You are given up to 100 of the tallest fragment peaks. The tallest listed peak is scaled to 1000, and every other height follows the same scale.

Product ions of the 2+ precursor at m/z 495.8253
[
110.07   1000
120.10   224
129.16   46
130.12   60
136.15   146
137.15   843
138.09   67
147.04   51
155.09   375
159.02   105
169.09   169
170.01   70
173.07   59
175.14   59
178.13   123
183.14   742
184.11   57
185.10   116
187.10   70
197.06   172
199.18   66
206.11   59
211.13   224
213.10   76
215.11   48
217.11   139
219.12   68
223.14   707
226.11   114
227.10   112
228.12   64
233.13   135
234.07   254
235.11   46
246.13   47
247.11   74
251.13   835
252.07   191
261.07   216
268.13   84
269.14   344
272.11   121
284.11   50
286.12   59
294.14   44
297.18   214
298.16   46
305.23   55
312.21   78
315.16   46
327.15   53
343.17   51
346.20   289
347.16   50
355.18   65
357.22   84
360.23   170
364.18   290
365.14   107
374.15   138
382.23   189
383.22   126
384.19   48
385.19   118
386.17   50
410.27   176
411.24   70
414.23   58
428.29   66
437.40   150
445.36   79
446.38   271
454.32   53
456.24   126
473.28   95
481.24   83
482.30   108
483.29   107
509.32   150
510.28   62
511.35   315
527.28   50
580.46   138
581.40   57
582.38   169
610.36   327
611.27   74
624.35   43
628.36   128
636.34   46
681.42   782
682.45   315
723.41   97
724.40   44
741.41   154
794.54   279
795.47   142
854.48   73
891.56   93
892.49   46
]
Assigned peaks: 155.09 is y1 +K(+8.01) | 226.11 is y2 +A | 297.18 is y3 +A | 410.27 is y4 +I | 509.32 is y5 +V | 580.46 is y6 +A | 681.42 is y7 +T | 794.54 is y8 +I | 891.56 is y9 +P | 446.38 is y9++ | 197.06 is b2 +VP | 482.30 is b5 +ITA | 137.15 is y1-H2O | 169.09 is a2 | 454.32 is a5 | 510.28 is y5 13C | 682.45 is y7 13C | 795.47 is y8 13C | 892.49 is y9 13C
Putative peptide: VPITAVIAAK(+8.01) - secure, 99%
Precursor mass error: -0.4 ppm
Explained intensity: 28%
Backbone bonds with an ion: 9 of 9
From protein: Tripeptidyl-peptidase 2 (TPP2, P29144)
Protein positions: 629-638
Precursor neutral mass: 989.636 Da

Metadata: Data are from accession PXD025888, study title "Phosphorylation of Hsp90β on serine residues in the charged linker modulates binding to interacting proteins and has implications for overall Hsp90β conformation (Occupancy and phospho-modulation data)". Material from Homo sapiens was analysed. Analysis was carried out on Orbitrap Fusion. Low-resolution MS/MS; allow 0.5 m/z on fragment masses.